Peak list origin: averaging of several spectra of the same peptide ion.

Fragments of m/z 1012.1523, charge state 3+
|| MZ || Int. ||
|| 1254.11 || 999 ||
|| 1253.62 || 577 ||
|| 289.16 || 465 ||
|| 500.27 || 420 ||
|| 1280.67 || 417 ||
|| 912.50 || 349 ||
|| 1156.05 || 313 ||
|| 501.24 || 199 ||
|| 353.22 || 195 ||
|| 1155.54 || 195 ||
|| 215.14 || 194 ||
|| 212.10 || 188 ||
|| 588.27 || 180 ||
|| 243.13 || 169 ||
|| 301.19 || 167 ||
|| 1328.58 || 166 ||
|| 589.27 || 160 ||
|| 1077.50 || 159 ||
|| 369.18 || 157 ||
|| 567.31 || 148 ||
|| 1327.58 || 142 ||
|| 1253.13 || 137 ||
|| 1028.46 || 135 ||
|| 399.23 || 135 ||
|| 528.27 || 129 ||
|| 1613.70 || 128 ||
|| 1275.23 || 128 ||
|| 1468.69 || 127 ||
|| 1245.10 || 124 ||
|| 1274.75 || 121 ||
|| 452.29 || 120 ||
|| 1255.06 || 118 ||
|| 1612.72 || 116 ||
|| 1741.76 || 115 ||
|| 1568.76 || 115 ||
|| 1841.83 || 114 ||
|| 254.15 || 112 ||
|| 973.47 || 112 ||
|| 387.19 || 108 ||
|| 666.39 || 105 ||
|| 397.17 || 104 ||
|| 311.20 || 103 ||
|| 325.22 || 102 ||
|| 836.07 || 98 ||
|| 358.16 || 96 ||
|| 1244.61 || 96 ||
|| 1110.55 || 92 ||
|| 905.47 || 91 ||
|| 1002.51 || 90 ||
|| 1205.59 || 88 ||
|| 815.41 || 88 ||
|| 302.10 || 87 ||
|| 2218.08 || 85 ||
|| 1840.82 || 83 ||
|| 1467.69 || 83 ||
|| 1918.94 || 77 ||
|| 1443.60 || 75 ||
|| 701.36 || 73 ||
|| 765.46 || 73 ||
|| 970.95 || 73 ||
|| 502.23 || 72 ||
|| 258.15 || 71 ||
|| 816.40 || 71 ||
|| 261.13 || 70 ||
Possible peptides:
#1 LEDGLPVGVVDVVEGLDGC[Carboxymethyl]HSANISPDNR	high
Mods: carboxymethylation on C19; Elemental formula: C127H204N36O48S; Calculated mass: 3033.4349 Da; Intensity explained: 52%; Cleavages seen: 18 of 28; From protein: 6-phosphogluconolactonase (pgl, P52697); Residues: 111-139
Fragment ions:
a2	215.14
b2	243.13
PVG internal	254.15
y2	289.16
EDG internal	302.10
PVGV internal	353.22
b3	358.16
b4-H2O	397.17
VEGL internal	399.23
PVGVV internal	452.29
a5	500.27
y4	501.24
b5	528.27
PVGVVD internal	567.31
y5	588.27
y6	701.36
y7	815.41
y7 iso1	816.40
y18^2+	970.95
y9	973.47
y19^2+	1028.46
y10	1110.55
y22^2+	1156.05
y23^2+	1205.59
y24-H2O^2+	1245.10
y24^2+	1254.11
y12	1328.58
y13	1443.60
y15	1613.70
y17	1841.83

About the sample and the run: Source organism: Escherichia coli. The fragments were produced by HCD.